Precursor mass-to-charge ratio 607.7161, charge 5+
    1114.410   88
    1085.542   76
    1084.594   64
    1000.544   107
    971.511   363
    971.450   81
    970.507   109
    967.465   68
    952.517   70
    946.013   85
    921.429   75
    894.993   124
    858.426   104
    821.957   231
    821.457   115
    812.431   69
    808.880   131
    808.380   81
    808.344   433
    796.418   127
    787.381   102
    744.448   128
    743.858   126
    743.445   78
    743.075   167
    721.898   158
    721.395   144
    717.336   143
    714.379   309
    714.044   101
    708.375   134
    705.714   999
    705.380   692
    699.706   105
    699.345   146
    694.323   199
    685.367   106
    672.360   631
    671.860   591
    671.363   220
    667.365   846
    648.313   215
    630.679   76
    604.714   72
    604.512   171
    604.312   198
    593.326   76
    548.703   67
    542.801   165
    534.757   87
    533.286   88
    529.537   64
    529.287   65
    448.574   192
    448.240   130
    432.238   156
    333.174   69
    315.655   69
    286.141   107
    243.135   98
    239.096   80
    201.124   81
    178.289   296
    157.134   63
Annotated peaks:
y15++ 894.99
y17++ +PN 1000.54
y17+++ 667.37
y18+++ +N 705.38
y19+++ +I 743.08
y20+++ +C[+57.0215] 796.42
b4 432.24
b5 +T 533.29
b6 +D 648.31
b7 +C[+57.0215] 808.34
b8 +I 921.43
b6-H2O++ 315.66
p-NH3^5 604.31
p-NH3^5 isotope 604.51
p-NH3^5 2nd isotope 604.71
y18+++ isotope 705.71
Top hit: RFGATDC[+57.0215]INPNDYDKPIKDVLLDINK, 0.90
Modifications: carbamidomethylation on C7
Precursor error: +7.0 ppm
Share of listed intensity explained: 40%
Protein: S-(hydroxymethyl)glutathione dehydrogenase (frmA, Q8X5J4)
Position in protein: 229-254
Taxon: Escherichia coli
Measured neutral mass: 3033.544 Da
Order not shown by the fragments: R1-A4, P10-N11, D12-K26

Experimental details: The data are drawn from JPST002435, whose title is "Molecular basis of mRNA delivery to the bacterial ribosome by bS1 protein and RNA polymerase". Species sampled: Escherichia coli. Peptides were produced with trypsin as the protease. Spectra from Orbitrap Fusion Lumos, fragmentation method HCD.